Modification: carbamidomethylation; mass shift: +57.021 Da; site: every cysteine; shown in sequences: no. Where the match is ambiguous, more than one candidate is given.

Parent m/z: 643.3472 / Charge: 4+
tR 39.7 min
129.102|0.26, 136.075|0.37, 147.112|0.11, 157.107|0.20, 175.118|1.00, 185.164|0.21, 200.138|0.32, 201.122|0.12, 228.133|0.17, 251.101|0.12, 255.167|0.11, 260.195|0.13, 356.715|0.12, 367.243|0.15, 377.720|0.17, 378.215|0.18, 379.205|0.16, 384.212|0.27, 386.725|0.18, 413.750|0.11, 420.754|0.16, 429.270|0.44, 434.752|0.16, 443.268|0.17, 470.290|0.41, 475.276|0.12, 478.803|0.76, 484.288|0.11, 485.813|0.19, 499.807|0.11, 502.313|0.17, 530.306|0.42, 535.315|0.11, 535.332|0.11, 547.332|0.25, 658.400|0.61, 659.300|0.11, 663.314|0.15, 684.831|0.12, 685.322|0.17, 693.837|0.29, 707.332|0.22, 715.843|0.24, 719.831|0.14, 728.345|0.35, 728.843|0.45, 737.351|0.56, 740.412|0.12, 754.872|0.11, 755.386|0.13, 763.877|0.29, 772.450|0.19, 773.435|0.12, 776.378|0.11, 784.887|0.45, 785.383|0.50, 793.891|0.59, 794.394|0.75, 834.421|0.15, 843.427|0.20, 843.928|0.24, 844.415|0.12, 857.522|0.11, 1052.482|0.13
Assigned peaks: imm. Y (136.075); y1-H2O (157.107); y1 (175.118); internal-NI-CO (200.138); internal-LS (201.122); internal-NI (228.133); b3 (367.243); b6-H2O(2+) (377.720); b6-NH3(2+) (378.215); b6(2+) (386.725); b7-NH3(2+) (434.752); b7(2+) (443.268); b8-NH3(2+) (484.288); a4 (502.313); b4 (530.306); b5 (658.400); y12-H2O(2+) (684.831); y12-NH3(2+) (685.322); y12(2+) (693.837); y13-H2O(2+) (728.345); y13-NH3(2+) (728.843); y13(2+) (737.351); b6 (772.450); y14-H2O(2+) (784.887); y14-NH3(2+) (785.383); y14(2+) (793.891); y14(2+) iso1 (794.394); y15-H2O(2+) (834.421); y15(2+) (843.427); y15(2+) iso1 (843.928)
Likeliest peptide: RPLYKNIVLSGGSTMFRDFGRR
Est. probability: 90%
Mods: none | Elemental formula: C114H184N36O30S | Share of listed intensity explained: 60% | Bonds covered: 9 of 21 | Species: Homo sapiens

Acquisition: The sample under study is from Homo sapiens. Protease for the digest: trypsin. Ion dissociation was performed by HCD.